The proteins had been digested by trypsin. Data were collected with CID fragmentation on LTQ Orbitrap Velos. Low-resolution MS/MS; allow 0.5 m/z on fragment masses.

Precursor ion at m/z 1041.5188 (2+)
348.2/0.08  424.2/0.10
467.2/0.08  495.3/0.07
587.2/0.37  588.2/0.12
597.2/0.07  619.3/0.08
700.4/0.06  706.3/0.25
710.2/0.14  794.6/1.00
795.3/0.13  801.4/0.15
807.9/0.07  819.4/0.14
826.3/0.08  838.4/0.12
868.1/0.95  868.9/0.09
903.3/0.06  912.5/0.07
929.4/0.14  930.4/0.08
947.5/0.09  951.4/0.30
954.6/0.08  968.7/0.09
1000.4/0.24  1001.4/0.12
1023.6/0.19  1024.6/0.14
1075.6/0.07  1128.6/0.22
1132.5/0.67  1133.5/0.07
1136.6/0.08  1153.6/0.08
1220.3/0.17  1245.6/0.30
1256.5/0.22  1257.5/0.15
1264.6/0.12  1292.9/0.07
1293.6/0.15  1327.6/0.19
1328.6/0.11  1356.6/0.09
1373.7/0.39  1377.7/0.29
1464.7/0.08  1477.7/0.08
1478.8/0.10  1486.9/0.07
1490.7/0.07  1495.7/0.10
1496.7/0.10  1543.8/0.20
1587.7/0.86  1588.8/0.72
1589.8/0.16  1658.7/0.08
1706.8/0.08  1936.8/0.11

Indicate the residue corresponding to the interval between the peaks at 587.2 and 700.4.
The distance between the peaks is 113.2, which fits the residue mass of leucine or isoleucine (L/I), 113.1.

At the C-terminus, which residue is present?
Lysine [K].

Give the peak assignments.
424.2 -> y_3 +YNK | 587.2 -> y_4 +Y | 700.4 -> y_5 +I | 801.4 -> y_6 +T | 929.4 -> y_7 +Q | 1000.4 -> y_8 +A | 1128.6 -> y_9 +Q | 1256.5 -> y_10 +Q | 1327.6 -> y_11 +A | 1490.7 -> y_12 +Y | 1587.7 -> y_13 +P | 794.6 -> y_13++ | 868.1 -> y_14++ +F | 903.3 -> y_15++ +A | 348.2 -> b_3 +IYA | 495.3 -> b_4 +F | 826.3 -> b_7 +PYA | 954.6 -> b_8 +Q | 1153.6 -> b_10 +QA | 1495.7 -> b_13 +QTI | 1658.7 -> b_14 +Y | 912.5 -> y_7-NH3 | 1136.6 -> b_10-NH3 | 1264.6 -> b_11-NH3 | 1477.7 -> b_13-H2O | 1478.8 -> b_13-NH3 | 467.2 -> a_4 | 588.2 -> y_4 iso1 | 930.4 -> y_7 iso1 | 1001.4 -> y_8 iso1 | 1257.5 -> y_10 iso1 | 1328.6 -> y_11 iso1 | 1496.7 -> b_13 iso1 | 1588.8 -> y_13 iso1

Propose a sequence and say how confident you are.
IYAFPYAQQAQTIYYNK
Assignment confidence: 99%

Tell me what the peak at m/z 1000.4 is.
m/z 1000.4 is identified as y_8, representing the last 8 residues (AQTIYYNK), charge 1+.

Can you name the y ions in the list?
y3, y4, y5, y6, y7, y8, y9, y10, y11, y12, y13, y14 and y15.

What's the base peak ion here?
m/z 794.6 is identified as y_13++, representing the last 13 residues (PYAQQAQTIYYNK), charge 2+.